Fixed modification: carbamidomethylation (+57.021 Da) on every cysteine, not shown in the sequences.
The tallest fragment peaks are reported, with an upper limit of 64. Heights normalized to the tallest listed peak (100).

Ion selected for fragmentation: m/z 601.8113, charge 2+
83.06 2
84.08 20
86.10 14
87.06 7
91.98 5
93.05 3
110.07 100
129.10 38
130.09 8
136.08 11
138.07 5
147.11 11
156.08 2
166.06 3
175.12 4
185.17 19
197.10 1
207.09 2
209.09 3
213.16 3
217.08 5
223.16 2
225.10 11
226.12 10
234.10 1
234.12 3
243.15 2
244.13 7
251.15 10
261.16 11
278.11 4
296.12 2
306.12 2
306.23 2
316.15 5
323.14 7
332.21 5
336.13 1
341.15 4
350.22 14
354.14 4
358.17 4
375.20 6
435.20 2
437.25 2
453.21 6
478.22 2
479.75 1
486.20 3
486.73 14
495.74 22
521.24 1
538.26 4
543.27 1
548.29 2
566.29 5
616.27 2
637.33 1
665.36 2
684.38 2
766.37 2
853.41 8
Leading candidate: VLHSEVYNNK (confidence 99%)
Molecular formula: C53H83N15O17
Mass error: -0.9 ppm
Intensity explained: 85%
Cleavages seen: 8 of 9
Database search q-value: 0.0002
Observed mass: 1201.608 Da
Order taken from the database: V1-L2
Assignments:
83.06 2 ?
84.08 20 Imm-K-17
86.10 14 Imm-L/I
87.06 7 Imm-N
91.98 5 ?
93.05 3 ?
110.07 100 Imm-H
129.10 38 y1-18
130.09 8 y1-17
136.08 11 Imm-Y
138.07 5 ?
147.11 11 y1
156.08 2 ?
166.06 3 ?
175.12 4 ?
185.17 19 a2
197.10 1 internal HS-28
207.09 2 internal HS-18
209.09 3 ?
213.16 3 b2
217.08 5 internal SE
223.16 2 internal LH-28
225.10 11 internal HS
226.12 10 ?
234.10 1 ?
234.12 3 ?
243.15 2 y2-18
244.13 7 y2-17
251.15 10 internal LH
261.16 11 y2
278.11 4 internal YN
296.12 2 ?
306.12 2 ?
306.23 2 ?
316.15 5 internal SEV
323.14 7 ?
332.21 5 b3-18
336.13 1 internal HSE-18
341.15 4 ?
350.22 14 b3
354.14 4 internal HSE
358.17 4 y3-17
375.20 6 y3
435.20 2 ?
437.25 2 b4
453.21 6 internal HSEV
478.22 2 ?
479.75 1 ?
486.20 3 ?
486.73 14 y8-18^2+
495.74 22 y8^2+
521.24 1 y4-17
538.26 4 y4
543.27 1 y9-18^2+
548.29 2 b5-18
566.29 5 b5
616.27 2 ?
637.33 1 y5
665.36 2 b6
684.38 2 ?
766.37 2 y6
853.41 8 y7

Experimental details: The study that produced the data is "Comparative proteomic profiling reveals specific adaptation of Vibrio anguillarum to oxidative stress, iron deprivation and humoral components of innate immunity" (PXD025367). Conditions of this sample: organism: Vibrio anguillarum. The proteins underwent trypsin digestion. Peptides were fragmented with HCD and the spectra were recorded on Q Exactive.